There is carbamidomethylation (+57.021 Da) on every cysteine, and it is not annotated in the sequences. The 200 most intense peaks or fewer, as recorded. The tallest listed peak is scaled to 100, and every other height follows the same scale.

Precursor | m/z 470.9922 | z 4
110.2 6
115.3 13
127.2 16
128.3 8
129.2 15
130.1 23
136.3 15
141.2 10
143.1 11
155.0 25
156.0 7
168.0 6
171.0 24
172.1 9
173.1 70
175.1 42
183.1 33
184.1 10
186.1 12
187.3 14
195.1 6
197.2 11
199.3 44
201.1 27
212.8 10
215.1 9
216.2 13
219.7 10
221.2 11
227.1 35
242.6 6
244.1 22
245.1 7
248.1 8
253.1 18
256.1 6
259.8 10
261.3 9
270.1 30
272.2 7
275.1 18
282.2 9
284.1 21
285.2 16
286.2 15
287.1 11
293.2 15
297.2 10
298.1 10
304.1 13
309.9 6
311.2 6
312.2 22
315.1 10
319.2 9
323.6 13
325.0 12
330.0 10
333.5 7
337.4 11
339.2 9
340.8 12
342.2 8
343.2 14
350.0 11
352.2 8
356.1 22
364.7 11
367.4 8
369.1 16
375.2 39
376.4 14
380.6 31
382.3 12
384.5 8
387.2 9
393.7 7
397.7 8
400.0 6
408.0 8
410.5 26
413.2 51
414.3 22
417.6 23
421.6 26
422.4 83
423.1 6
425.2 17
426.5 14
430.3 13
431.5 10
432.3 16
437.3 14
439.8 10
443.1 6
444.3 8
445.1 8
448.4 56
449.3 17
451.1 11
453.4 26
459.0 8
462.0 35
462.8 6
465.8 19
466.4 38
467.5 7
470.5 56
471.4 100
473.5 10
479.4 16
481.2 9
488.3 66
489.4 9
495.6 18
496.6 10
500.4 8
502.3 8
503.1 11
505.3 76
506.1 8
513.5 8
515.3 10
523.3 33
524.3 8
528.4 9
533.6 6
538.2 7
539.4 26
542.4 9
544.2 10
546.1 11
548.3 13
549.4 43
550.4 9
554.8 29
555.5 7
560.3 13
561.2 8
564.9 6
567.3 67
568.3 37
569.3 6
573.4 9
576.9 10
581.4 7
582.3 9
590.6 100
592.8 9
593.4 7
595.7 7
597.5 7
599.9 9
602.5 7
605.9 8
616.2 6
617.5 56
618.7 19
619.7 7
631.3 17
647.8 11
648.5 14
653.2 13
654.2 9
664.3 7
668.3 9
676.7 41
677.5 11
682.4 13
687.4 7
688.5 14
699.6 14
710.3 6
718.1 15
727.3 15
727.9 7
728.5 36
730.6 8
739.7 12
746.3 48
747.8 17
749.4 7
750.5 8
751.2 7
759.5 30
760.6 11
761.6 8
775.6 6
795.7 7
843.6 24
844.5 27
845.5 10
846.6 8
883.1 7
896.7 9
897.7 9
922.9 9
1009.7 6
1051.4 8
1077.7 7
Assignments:
560.3 y5
759.5 y7
505.3 y9++
554.8 y10++
590.6 y11++
647.8 y12++
676.7 y13++
201.1 b2
342.2 y3-H2O
413.2 y4-H2O
183.1 b2-H2O
173.1 a2
110.2 imm H
760.6 y7 isotope
Putative peptide: EAESLGDAVLHAQEAGRK - 0.99
Modified residues: none; Calculated monoisotopic mass: 1879.9388 Da; Precursor error: +0.5 ppm; Share of listed intensity explained: 15%; Cleavages seen: 8 of 17; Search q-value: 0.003; Protein's organism: Methylorubrum extorquens; Observed mass: 1879.940 Da

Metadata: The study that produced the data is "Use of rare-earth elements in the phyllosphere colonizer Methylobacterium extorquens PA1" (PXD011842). In terms of species, the sample is from Methylorubrum extorquens PA1. Sample conditions: strain: PA1; material: bacterial cells; setting: in planta (Arabidopsis thaliana phyllosphere). Peptides were generated by digestion with trypsin. The spectra come from Orbitrap Fusion, and fragmentation was by HCD. Fragment masses are of low resolution, good to about 0.5 m/z.